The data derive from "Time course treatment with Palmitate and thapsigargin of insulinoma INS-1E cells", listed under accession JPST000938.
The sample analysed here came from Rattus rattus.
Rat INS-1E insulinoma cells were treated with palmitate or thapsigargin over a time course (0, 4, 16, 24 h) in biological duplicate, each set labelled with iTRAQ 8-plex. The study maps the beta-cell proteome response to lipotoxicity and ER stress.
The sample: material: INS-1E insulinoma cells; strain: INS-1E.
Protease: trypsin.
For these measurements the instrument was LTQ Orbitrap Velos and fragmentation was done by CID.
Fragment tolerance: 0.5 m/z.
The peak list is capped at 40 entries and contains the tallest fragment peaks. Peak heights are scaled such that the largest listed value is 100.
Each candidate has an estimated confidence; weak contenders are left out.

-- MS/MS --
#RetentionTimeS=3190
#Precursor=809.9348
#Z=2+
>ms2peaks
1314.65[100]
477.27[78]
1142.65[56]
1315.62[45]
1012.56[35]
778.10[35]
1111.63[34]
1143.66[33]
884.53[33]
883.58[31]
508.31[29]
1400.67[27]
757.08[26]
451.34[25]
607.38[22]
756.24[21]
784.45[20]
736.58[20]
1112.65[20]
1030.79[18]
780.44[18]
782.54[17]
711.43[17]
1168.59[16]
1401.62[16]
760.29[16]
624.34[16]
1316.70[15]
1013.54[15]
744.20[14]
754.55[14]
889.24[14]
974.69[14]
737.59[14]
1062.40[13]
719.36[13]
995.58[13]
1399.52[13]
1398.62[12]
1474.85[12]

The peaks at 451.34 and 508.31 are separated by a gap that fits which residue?
Delta = 56.97; match: glycine (G) (residue mass 57.02).

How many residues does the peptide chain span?
Residue count: 9.

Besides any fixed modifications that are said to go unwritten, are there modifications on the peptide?
Modified: yes (an iTRAQ 8-plex tag on the N-terminus, carbamidomethylation on C4 and an iTRAQ 8-plex tag on K9).

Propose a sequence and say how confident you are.
[+304.2054]-GDFC[+57.0215]VEVGK[+304.2054] - 99%

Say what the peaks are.
477.27 b2+ | 1142.65 y7+ | 1012.56 b6+ | 1111.63 b7+ | 1143.66 y7+ isotope | 883.58 b5+ | 508.31 y2+ | 451.34 y1+ | 607.38 y3+ | 784.45 b4+ | 736.58 y4+ | 1112.65 b7+ isotope | 1168.59 b8+ | 624.34 b3+ | 1013.54 b6+ isotope | 719.36 y4-NH3+ | 995.58 y6+

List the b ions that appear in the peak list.
b2, b3, b4, b5, b6, b7 and b8.

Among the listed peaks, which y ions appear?
y1, y2, y3, y4, y6 and y7.

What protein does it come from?
Nucleoside diphosphate kinase (Nme3, A6HCY6, Rattus norvegicus), residues 123 to 131.

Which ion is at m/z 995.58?
The ion at m/z 995.58 is y6+, corresponding to the last 6 residues (CVEVGK), charge 1+.